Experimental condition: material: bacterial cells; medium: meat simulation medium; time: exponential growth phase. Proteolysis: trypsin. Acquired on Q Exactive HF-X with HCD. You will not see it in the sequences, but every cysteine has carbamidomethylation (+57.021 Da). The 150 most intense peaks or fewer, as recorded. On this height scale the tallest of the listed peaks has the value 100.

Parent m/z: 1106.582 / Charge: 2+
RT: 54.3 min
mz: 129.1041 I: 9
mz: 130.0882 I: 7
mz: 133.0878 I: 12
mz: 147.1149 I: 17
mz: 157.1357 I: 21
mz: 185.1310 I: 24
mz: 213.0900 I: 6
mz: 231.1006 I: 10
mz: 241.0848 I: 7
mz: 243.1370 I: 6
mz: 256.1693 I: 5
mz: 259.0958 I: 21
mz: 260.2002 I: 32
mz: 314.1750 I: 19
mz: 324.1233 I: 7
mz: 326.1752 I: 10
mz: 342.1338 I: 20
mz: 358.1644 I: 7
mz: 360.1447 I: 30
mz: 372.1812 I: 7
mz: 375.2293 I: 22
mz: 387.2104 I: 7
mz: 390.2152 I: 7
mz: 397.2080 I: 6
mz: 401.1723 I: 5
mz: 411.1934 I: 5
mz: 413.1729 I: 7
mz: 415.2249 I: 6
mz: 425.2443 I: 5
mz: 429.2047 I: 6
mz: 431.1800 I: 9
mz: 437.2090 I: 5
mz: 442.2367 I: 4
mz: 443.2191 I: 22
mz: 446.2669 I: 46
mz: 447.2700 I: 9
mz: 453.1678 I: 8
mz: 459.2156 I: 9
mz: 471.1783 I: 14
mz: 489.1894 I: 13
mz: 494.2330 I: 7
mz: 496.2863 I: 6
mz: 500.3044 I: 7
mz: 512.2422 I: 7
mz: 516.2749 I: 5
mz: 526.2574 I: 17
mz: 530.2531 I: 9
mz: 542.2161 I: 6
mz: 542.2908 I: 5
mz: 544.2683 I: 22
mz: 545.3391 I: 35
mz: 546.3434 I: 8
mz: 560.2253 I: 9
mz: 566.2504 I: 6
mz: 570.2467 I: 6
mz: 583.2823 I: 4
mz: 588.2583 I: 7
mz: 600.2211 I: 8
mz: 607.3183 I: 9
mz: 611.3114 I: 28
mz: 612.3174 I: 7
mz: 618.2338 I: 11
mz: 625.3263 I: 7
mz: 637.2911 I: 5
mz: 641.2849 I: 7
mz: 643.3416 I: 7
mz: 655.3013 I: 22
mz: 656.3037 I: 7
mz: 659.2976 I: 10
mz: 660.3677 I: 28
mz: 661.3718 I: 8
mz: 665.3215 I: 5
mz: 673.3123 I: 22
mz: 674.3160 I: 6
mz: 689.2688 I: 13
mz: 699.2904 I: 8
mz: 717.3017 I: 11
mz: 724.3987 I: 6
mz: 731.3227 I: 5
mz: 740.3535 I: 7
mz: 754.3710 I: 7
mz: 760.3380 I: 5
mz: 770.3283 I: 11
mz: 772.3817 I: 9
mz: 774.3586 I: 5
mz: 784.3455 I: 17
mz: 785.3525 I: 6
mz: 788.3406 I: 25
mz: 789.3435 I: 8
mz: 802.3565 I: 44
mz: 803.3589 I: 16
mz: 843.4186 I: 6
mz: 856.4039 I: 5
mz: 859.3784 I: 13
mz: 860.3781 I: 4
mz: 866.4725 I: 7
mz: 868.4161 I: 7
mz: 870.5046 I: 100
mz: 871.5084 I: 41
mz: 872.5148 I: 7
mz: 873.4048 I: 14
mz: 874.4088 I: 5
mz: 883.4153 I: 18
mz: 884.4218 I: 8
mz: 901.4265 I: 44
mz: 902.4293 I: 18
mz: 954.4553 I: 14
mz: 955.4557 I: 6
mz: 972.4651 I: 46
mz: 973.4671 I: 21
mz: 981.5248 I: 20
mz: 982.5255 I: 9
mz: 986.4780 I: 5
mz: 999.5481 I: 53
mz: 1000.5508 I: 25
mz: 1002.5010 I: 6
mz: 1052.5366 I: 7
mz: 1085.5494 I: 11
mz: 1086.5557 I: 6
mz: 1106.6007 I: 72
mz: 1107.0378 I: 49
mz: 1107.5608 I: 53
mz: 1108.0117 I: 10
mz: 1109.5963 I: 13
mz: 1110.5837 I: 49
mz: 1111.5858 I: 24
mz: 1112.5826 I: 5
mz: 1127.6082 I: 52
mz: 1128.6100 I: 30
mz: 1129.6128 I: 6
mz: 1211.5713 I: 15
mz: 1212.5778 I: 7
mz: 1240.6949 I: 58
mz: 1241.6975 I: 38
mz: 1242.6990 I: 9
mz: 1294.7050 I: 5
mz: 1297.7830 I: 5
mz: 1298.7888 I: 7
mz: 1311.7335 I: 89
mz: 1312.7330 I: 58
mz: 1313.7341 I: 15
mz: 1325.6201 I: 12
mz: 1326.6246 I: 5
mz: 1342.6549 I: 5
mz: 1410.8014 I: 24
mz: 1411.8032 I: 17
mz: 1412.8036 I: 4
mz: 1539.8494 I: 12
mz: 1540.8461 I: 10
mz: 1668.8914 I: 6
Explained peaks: 870.5046 [y8], 1311.7335 [y12], 1240.6949 [y11], 1312.7330 [y12 iso1], 999.5481 [y9], 1127.6082 [y10], 1110.5837 [y10-NH3], 972.4651 [b9], 446.2669 [y4], 802.3565 [b7], 901.4265 [b8], 871.5084 [y8 iso1], 1241.6975 [y11 iso1], 545.3391 [y5], 260.2002 [y2], 360.1447 [internal EET], 1128.6100 [y10 iso1], 660.3677 [y6], 611.3114 [internal PIDVAD], 1000.5508 [y9 iso1], 1111.5858 [y10-NH3 iso1], 1410.8014 [y13], 185.1310 [b2], 375.2293 [y3], 443.2191 [b4], 655.3013 [b6-H2O], 673.3123 [b6], 544.2683 [b5], 259.0958 [internal EE], 973.4671 [b9 iso1], 157.1357 [a2], 342.1338 [internal EET-H2O], 314.1750 [b3], 902.4293 [b8 iso1], 883.4153 [b8-H2O], 784.3455 [b7-H2O], 526.2574 [b5-H2O], 1411.8032 [y13 iso1], 147.1149 [y1], 803.3589 [b7 iso1], 1313.7341 [y12 iso2], 954.4553 [b9-H2O], 1109.5963 [y10-H2O], 489.1894 [internal EETE], 1539.8494 [y14], 1325.6201 [b12-NH3], 1085.5494 [b10], 326.1752 [internal PID], 231.1006 [internal ET], 1540.8461 [y14 iso1], 447.2700 [y4 iso1], 459.2156 [internal TEEV], 1242.6990 [y11 iso2], 129.1041 [y1-H2O], 661.3718 [y6 iso1], 546.3434 [y5 iso1], 884.4218 [b8-H2O iso1], 612.3174 [internal PIDVAD iso1], 372.1812 [internal IEE], 241.0848 [internal EE-H2O], 656.3037 [b6-H2O iso1], 643.3416 [y6-NH3], 130.0882 [y1-NH3], 358.1644 [internal EEV], 872.5148 [y8 iso2], 674.3160 [b6 iso1], 1129.6128 [y10 iso2], 785.3525 [b7-H2O iso1], 496.2863 [internal PIDVA], 1086.5557 [b10 iso1], 955.4557 [b9-H2O iso1], 415.2249 [a4], 243.1370 [internal IE], 429.2047 [internal EEVA], 213.0900 [internal ET-H2O], 1668.8914 [y15], 401.1723 [internal DVAD], 425.2443 [internal PIDV], 774.3586 [a7], 516.2749 [a5], 1294.7050 [y12-NH3], 1112.5826 [y10-NH3 iso2], 1342.6549 [b12], 1326.6246 [b12-NH3 iso1], 1412.8036 [y13 iso2], 442.2367 [internal AIQE]
Match: AIEETEEVAIQEPIDVADIK - almost certain
Elemental formula: C96H158N22O37
Share of listed intensity explained: 71%
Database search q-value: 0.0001
Species: Carnobacterium divergens
Order not fixed by the main ion series: A1-I2, P13-I14